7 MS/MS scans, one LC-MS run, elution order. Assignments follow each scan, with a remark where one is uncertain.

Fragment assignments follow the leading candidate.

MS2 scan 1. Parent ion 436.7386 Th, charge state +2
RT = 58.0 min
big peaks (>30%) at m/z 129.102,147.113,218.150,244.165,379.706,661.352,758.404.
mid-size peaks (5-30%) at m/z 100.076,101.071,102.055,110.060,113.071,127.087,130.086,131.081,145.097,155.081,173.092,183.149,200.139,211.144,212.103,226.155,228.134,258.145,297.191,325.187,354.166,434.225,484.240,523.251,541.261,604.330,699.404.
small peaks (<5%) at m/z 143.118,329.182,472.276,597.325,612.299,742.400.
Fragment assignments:
102.06,E immonium
129.10,y1-H2O
130.09,y1-NH3
147.11,y1
226.16,b2
258.15,y2-H2O
379.71,y6-NH3²⁺
484.24,b4
597.33,b5
758.40,y6-NH3
Call: PKEELEK, likely
Measured neutral mass: 871.463 Da

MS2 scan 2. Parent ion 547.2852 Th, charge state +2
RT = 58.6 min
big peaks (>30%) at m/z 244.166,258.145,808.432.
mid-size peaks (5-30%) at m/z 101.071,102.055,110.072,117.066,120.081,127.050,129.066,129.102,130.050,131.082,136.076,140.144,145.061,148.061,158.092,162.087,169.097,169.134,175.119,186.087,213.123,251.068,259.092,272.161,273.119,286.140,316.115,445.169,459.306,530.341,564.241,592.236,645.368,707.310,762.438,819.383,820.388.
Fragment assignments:
101.07,internal AG-CO
129.07,internal AG
136.08,Y immonium
145.06,a1
158.09,y1-NH3
175.12,y1
258.15,a2
286.14,b2
459.31,y4
530.34,y5
645.37,y6
808.43,y7
Call: (+57.02)-DLYDAGVKR, likely; or D(+57.02)LYDAGVKR, unlikely
Measured neutral mass: 1092.556 Da

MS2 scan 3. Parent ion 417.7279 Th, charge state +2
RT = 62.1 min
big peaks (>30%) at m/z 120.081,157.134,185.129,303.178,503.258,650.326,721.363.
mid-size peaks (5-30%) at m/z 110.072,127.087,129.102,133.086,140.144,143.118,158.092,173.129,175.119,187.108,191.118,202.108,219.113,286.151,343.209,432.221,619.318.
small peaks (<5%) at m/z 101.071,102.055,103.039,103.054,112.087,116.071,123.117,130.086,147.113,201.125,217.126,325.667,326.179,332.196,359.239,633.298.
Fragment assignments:
101.07,Q immonium
102.06,E immonium
112.09,R-NH3 immonium
120.08,F immonium
157.13,a2
158.09,y1-NH3
175.12,y1
185.13,b2
191.12,internal AF-CO
219.11,internal AF
286.15,y2-NH3
303.18,y2
325.67,y5²⁺
332.20,b3
432.22,y3
503.26,y4
633.30,y5-NH3
650.33,y5
721.36,y6
Call: LAFAEQR, confident
Formula: C37H59N11O11 | Theoretical neutral mass: 833.4396 Da | Organism: Homo sapiens | Measured neutral mass: 833.441 Da | Peptide ends: one end was not made by the enzyme

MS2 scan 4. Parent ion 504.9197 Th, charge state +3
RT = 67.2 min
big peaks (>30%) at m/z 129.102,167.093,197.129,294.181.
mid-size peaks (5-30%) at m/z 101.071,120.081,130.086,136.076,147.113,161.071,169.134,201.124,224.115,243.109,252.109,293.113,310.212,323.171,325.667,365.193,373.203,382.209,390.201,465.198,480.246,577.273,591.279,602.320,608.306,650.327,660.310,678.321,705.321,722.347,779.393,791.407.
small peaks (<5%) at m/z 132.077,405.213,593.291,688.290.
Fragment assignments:
101.07,Q immonium
120.08,F immonium
129.10,y1-H2O
130.09,y1-NH3
147.11,y1
243.11,internal NQ
294.18,y2
365.19,b3
405.21,y3-H2O
480.25,y4
577.27,b5
591.28,y5-NH3
608.31,y5
650.33,a6
660.31,b6-H2O
678.32,b6
705.32,y6-NH3
722.35,y6
791.41,b7
Call: (+57.02)-LGHPDTLNQGEFK, possible; or LGH(+57.02)PDTLNQGEFK, unlikely
Measured neutral mass: 1511.737 Da

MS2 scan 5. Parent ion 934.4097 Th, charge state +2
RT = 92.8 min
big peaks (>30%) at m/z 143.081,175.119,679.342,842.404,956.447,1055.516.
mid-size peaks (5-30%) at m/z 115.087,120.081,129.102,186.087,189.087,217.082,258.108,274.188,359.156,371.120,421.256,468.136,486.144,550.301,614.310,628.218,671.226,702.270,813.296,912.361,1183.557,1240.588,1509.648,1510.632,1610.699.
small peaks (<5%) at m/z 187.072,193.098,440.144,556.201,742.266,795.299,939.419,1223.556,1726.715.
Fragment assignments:
115.09,a2
120.08,F immonium
143.08,b2
175.12,y1
186.09,internal GQ
187.07,internal AD
189.09,internal DT-CO
217.08,internal DT
258.11,b3
274.19,y2
359.16,b4
371.12,internal DTD(-18.01)G
421.26,y3
550.30,y4
628.22,b7
679.34,y5
795.30,b9-H2O
813.30,b9
842.40,y6
912.36,b10
939.42,y7-NH3
956.45,y7
1055.52,y8
1183.56,y9
1223.56,y10-NH3
1240.59,y10
1509.65,y13
1610.70,y14
Call: AADTD(-18.01)GDGQVNYEEFVR, possible; or AADTDGD(-18.01)GQVNYEEFVR, possible
Organism: Homo sapiens | Measured neutral mass: 1866.805 Da

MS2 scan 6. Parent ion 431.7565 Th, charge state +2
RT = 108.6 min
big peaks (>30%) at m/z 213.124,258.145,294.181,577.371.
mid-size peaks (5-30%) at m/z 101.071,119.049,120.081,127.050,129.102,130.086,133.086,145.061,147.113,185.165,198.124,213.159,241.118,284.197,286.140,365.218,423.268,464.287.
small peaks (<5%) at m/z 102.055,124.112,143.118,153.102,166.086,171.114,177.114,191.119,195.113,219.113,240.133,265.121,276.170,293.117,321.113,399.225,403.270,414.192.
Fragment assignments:
120.08,F immonium
129.10,y1-H2O
130.09,y1-NH3
143.12,internal VA-CO
145.06,a1
147.11,y1
171.11,internal VA
185.17,internal LV-CO
191.12,internal AF-CO
213.16,internal LV
219.11,internal AF
258.15,a2
276.17,y2-H2O
284.20,internal LVA
286.14,b2
294.18,y2
365.22,y3
399.23,b3
464.29,y4
577.37,y5
Call: (+57.02)-DILVAFK, likely; or D(+57.02)ILVAFK, unlikely
Measured neutral mass: 861.498 Da

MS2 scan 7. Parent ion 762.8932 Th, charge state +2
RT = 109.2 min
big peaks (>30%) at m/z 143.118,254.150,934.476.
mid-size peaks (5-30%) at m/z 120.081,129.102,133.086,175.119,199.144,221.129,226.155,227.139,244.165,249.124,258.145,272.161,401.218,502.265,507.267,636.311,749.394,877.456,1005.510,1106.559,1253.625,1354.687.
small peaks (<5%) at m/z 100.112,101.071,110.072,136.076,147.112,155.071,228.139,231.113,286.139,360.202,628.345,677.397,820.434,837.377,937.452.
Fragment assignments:
101.07,Q immonium
120.08,F immonium
143.12,a1
175.12,y1
221.13,internal TF-CO
231.11,internal TF-H2O
244.17,a2
249.12,internal TF
254.15,b2-H2O
272.16,b2
360.20,y3
401.22,b3-H2O
502.27,b4-H2O
507.27,y4
636.31,y5
749.39,y6
820.43,y7
877.46,y8
934.48,y9
1005.51,y10
1106.56,y11
1253.63,y12
1354.69,y13
Call: (+57.02)-LTFTAGGAIEFGQR, probable
Formula: C68H105N19O21 | Theoretical neutral mass: 1523.7732 Da | Organism: Homo sapiens | Measured neutral mass: 1523.772 Da

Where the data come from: Sample source (organism): Homo sapiens. Conditions of this sample: material: skin stratum corneum (tape strip); clinical group: actinic keratosis lesion. The proteins were cleaved with trypsin. Measured on Q Exactive (HCD).